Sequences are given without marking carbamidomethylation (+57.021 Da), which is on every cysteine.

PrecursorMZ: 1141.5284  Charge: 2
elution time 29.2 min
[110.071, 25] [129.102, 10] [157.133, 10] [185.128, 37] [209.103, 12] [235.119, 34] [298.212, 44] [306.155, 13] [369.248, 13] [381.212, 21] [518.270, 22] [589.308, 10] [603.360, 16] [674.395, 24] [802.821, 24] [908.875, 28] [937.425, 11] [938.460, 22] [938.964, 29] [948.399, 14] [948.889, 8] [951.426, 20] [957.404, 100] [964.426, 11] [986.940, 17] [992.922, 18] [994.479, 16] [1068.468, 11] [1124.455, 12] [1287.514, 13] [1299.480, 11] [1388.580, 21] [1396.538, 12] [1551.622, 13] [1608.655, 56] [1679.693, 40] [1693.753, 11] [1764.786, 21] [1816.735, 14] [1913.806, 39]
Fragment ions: {"y17²⁺": 957.404, "y14": 1608.655, "b3": 298.212, "y15": 1679.693, "y17": 1913.806, "b2": 185.128, "int PH": 235.119, "y16²⁺": 908.875, "immonium H": 110.071, "b7": 674.395, "y4": 518.270, "y12": 1388.580, "b17": 1764.786, "y3": 381.212, "b18²⁺": 951.426, "y18²⁺": 992.922, "b19²⁺": 986.940, "b6": 603.360, "y16": 1816.735, "y17-H2O²⁺": 948.399, "b4": 369.248, "y11": 1287.514, "int APH": 306.155, "y13": 1551.622, "y10": 1124.455, "int HA": 209.103, "y9": 964.426, "b20²⁺": 1068.468, "b16": 1693.753, "y5": 589.308, "y1-H2O": 129.102, "a2": 157.133, "y17-NH3²⁺": 948.889}
Putative peptide: AIIAPHAGYTYCGSCAAHAYK [99%]
PTMs: only the fixed ones; Mass error: +0.6 ppm; Bonds covered: 16 of 20; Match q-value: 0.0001; From protein: Protein MEMO1 (MEMO1, Q9Y316); Residues: 44-64; Observed mass: 2281.042 Da

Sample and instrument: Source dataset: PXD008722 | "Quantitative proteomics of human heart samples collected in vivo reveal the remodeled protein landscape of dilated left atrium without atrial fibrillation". The analysed material came from Homo sapiens. Sample conditions: material: right atrium biopsy; clinical group: mitral valve regurgitation; fraction: 2. Protease for the digest: trypsin. Instrument used: Q Exactive. Fragmentation used: HCD.